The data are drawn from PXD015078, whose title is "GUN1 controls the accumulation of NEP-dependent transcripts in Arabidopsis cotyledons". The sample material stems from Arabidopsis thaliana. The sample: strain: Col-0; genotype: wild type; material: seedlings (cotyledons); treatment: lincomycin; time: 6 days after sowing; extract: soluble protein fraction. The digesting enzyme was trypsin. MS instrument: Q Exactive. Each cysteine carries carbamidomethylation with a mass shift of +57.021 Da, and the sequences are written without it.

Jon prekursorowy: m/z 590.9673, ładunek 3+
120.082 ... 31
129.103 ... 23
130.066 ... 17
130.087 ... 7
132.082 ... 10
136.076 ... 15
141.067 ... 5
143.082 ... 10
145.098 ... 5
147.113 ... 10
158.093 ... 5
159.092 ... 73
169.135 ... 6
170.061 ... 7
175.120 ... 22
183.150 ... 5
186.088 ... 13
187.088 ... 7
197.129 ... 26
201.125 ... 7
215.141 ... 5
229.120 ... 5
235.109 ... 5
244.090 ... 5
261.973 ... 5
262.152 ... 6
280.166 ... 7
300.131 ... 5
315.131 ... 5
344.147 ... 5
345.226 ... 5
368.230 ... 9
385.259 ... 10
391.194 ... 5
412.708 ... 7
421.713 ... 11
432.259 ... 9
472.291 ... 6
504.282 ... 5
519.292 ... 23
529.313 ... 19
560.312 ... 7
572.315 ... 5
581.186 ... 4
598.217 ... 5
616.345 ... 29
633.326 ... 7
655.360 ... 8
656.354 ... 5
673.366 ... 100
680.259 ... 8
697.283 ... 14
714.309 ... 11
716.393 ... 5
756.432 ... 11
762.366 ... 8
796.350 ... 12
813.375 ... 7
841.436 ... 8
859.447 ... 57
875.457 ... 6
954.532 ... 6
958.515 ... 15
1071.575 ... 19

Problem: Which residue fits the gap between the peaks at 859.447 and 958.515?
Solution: That is a gap of 99.068, so it matches valine (V) (residue mass 99.068).

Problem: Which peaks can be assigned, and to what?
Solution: 175.120 is y1 | 385.259 is y3 | 472.291 is y4 | 529.313 is y5 | 616.345 is y6 | 673.366 is y7 | 859.447 is y8 | 958.515 is y9 | 186.088 is b2 | 300.131 is b3 | 714.309 is b7 | 813.375 is b8 | 368.230 is y3-NH3 | 655.360 is y7-H2O | 841.436 is y8-H2O | 421.713 is y8-NH3++ | 598.217 is b6-NH3 | 697.283 is b7-NH3 | 796.350 is b8-NH3 | 158.093 is a2 | 201.125 is int EV-CO | 229.120 is int EV | 344.147 is int DEV | 159.092 is immonium W

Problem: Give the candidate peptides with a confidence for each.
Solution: ANNADEVVVWGSGSPLR
Match confidence: 99%
Close rivals: -

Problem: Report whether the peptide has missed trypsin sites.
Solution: No.